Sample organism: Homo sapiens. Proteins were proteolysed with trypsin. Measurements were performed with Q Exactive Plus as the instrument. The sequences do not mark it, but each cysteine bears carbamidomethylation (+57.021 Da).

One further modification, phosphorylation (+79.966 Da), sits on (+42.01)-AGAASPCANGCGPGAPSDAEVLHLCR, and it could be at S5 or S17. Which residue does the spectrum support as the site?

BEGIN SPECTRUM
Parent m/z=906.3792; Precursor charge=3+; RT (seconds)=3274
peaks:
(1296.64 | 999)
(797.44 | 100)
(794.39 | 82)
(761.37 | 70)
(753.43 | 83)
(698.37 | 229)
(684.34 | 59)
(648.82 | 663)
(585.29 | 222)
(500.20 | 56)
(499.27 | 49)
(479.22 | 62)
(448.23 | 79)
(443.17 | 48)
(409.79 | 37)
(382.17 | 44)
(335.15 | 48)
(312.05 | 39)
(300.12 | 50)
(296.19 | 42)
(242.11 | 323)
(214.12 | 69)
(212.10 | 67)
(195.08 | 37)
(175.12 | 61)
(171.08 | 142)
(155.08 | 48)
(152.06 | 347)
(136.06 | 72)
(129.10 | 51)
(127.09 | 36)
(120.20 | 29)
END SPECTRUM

The modification is assigned to S5: (+42.01)-AGAAS(+79.97)PCANGCGPGAPSDAEVLHLCR. Modification at S5 explains y11++ at 648.82, y14++ at 761.37 and y11+ at 1296.64; modification at S17 does not.

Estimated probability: 99%
Matched peaks: 175.12 y1+, 335.15 y2+, 448.23 y3+, 585.29 y4+, 698.37 y5+, 797.44 y6+, 499.27 y8++, 1296.64 y11+, 648.82 y11++, 684.34 y12++, 761.37 y14++, 171.08 b2+, 242.11 b3+, 382.17 b5-H3PO4+, 479.22 b6-H3PO4+, 214.12 a3+, 127.09 int. GP-CO, 155.08 int. GP, 212.10 int. GPG, 300.12 int. PSD, 443.17 int. PCAN, 500.20 int. PSDAE